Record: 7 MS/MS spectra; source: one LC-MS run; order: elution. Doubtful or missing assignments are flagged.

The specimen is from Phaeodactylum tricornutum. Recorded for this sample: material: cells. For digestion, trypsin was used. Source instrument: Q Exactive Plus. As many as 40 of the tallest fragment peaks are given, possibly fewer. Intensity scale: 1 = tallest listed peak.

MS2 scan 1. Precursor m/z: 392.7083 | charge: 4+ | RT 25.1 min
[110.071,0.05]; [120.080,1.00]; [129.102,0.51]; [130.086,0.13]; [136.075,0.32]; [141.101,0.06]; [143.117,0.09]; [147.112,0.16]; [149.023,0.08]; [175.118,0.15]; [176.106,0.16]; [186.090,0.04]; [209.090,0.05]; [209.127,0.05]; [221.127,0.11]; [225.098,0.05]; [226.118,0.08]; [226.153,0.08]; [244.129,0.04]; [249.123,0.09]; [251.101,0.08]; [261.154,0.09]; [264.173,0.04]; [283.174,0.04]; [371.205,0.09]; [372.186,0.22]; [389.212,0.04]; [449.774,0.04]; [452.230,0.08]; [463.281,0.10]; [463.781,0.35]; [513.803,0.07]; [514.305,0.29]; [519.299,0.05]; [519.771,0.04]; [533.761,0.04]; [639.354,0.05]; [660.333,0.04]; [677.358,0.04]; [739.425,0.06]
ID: KPE[Carbamidomethyl]TFKDYLQNK
ID confidence: 0.45
Other contenders: [Carbamidomethyl]-KPETFKDYLQNK (prob. 0.15); KPETFKD[Carbamidomethyl]YLQNK (prob. 0.10)
The peaks do not settle the modification site.
Interpreted peaks for the first candidate: imm(F) 120.080 | y1-18 129.102 | imm(Y) 136.075 | y3-17 372.186 | y1 147.112 | y1-17 130.086 | internal TF-28 221.127 | y2 261.154 | y3-18 371.205 | internal TF 249.123 | b2 226.153 | b7^2 452.230 | b2-17 209.127 | y2-17 244.129 | b8^2 533.761 | b5 660.333 | y3 389.212

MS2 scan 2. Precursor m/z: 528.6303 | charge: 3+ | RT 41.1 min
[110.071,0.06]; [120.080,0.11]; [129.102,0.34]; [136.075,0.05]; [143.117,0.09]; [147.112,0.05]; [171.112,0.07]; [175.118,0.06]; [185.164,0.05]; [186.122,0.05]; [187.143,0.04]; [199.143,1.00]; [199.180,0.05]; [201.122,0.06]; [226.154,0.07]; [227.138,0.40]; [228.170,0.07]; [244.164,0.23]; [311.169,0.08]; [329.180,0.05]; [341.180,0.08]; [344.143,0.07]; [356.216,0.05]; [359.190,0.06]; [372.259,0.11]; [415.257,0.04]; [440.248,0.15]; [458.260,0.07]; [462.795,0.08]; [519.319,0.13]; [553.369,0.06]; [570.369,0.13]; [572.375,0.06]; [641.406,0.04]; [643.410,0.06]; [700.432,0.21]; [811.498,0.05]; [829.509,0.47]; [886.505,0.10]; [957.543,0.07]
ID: VALDDLAGSTAPLK[Carbamidomethyl]R
ID confidence: 0.40
Interpreted peaks: y4 570.369 | y8 886.505 | a2 143.117 | b2 171.112 | y9 957.543 | y1 175.118 | y5 641.406

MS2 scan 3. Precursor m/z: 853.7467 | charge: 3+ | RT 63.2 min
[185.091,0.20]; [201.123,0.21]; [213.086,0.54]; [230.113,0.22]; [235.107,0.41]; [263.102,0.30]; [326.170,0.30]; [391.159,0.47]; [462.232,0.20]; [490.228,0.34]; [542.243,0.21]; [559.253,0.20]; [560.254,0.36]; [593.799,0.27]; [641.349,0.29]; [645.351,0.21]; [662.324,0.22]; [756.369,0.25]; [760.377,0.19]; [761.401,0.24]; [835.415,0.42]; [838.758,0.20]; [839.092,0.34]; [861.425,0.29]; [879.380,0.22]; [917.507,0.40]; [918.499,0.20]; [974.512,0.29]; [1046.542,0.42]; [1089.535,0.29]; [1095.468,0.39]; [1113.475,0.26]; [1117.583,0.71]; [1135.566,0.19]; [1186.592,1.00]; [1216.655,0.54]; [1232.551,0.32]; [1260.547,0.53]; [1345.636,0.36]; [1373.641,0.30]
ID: M[Dioxidation]RLTQGC[Carbamidomethyl]FSFLPDLTDQQIEK
ID confidence: 0.80
Interpreted peaks: y10 1186.592 | b10 1260.547 | b9-18 1095.468 | a11 1345.636 | a10 1232.551 | b11 1373.641 | internal LPD 326.170 | y8 974.512 | y7 861.425 | y9 1089.535 | y10^2 593.799 | b9 1113.475 | b7 879.380 | b5 662.324 | internal PDLTD 542.243 | y5 645.351 | y6 760.377

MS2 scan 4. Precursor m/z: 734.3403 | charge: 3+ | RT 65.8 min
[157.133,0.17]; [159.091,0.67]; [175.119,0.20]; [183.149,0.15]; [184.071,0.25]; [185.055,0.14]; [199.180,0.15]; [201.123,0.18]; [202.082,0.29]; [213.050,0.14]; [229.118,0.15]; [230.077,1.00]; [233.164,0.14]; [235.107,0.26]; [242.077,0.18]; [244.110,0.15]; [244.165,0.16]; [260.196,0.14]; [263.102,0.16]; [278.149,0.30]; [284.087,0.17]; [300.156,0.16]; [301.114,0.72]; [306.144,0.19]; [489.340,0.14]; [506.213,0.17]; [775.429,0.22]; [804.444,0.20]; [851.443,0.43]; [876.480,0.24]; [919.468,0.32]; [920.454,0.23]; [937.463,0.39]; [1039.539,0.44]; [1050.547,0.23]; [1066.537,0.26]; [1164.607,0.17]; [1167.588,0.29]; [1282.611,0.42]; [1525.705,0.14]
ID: NDAIDFGWDTFDE[Carbamidomethyl]ETKLK
ID confidence: 0.35
Other contenders: NDAIDFGWDTFDEE[Carbamidomethyl]TKLK (prob. 0.35)
The peaks do not settle the modification site.
Interpreted peaks for the first candidate: b2 230.077 | b3 301.114 | imm(W) 159.091 | y10 1282.611 | y7 919.468 | a2 202.082 | y9 1167.588 | internal DF-28 235.107 | y8 1066.537 | y6 804.444 | internal ID-28 201.123 | b3-17 284.087 | internal DF 263.102 | internal DAI 300.156 | internal GW 244.110 | internal ID 229.118 | y12 1525.705 | y2 260.196 | b2-17 213.050 | y4 489.340

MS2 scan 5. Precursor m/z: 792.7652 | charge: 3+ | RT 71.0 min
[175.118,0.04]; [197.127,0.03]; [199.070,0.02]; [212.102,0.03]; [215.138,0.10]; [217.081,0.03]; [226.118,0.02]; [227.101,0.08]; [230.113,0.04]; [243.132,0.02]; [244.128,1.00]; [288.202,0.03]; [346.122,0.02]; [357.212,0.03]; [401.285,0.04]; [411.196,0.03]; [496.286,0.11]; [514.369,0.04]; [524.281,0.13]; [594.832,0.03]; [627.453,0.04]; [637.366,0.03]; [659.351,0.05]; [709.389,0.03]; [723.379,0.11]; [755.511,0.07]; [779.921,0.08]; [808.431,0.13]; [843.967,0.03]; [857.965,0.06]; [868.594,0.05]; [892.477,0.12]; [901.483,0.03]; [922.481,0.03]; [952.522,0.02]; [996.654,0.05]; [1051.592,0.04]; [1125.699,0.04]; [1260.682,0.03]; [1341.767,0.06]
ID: [Carbamidomethyl]-AAQMGILALMVHEQLGVSLLPQ
ID confidence: 0.20
Other contenders: AAQMGILALMVH[Carbamidomethyl]EQLGVSLLPQ (prob. 0.10)
The peaks do not settle the modification site.
Interpreted peaks for the first candidate: y2 244.128 | y2-17 227.101 | b17-18^2 901.483 | y3 357.212 | y2-18 226.118

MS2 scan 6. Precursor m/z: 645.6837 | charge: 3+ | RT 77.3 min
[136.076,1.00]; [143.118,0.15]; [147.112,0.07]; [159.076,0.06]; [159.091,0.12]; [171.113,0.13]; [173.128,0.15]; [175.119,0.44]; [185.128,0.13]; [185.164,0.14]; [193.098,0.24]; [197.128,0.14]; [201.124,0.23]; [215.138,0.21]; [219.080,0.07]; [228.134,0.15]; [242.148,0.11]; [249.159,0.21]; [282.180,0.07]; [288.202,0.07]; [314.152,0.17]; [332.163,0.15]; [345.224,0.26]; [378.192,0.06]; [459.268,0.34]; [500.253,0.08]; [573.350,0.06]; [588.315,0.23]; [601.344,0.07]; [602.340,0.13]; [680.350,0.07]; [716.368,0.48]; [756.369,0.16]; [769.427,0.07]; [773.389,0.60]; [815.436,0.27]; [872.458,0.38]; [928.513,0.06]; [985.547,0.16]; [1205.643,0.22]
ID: ISM[Oxidation]LAVVGYLVQE[Carbamidomethyl]NGIR
ID confidence: 0.40
Interpreted peaks: imm(Y) 136.076 | y6 773.389 | y1 175.119 | y7 872.458 | y4 459.268 | y3 345.224 | b2 201.124 | y10 1205.643 | y6-17 756.369 | y8 985.547 | internal M[Oxidation]LA 332.163 | internal AV-28 143.118 | internal VQ 228.134 | a2 173.128 | internal LA 185.128 | internal AV 171.113 | b8-18 769.427 | y2 288.202 | y6-18^2 378.192

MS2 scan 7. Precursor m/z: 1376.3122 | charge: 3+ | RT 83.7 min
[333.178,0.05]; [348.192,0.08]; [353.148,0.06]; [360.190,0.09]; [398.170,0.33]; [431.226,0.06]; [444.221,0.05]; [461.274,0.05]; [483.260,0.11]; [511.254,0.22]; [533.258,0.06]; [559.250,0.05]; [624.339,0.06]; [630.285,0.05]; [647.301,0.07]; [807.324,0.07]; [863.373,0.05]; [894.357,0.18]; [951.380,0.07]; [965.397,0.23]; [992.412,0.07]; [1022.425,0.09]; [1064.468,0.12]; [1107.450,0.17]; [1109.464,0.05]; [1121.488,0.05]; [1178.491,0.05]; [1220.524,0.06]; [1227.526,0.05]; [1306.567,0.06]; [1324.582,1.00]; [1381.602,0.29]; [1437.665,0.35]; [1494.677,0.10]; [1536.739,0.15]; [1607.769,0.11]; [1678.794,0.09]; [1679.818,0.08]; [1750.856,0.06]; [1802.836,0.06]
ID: YAYIIEND[Carbamidomethyl]GFTEKAEAEGATFAAAVLPYVASC[Carbamidomethyl]NAEDAK
ID confidence: 0.05
Other contenders: YAYIIE[Carbamidomethyl]NDGFTEKAEAEGATFAAAVLPYVASC[Carbamidomethyl]NAEDAK (prob. 0.05); YAYIIENDGFTE[Carbamidomethyl]KAEAEGATFAAAVLPYVASC[Carbamidomethyl]NAEDAK (prob. 0.05); YAYIIENDGFTEKAE[Carbamidomethyl]AEGATFAAAVLPYVASC[Carbamidomethyl]NAEDAK (prob. 0.05)
The peaks do not settle the modification site.
Interpreted peaks for the first candidate: y12 1324.582 | y13 1437.665 | b3 398.170 | y9 965.397 | b4 511.254 | y8 894.357 | y14 1536.739 | y10 1064.468 | a4 483.260 | y15 1607.769 | internal PYV 360.190 | y16 1678.794 | internal AYI 348.192 | y7 807.324 | y6 647.301 | y12-18 1306.567 | b5 624.339 | y5 533.258 | internal PYVA 431.226 | internal AYII 461.274 | y11 1227.526 | y3 333.178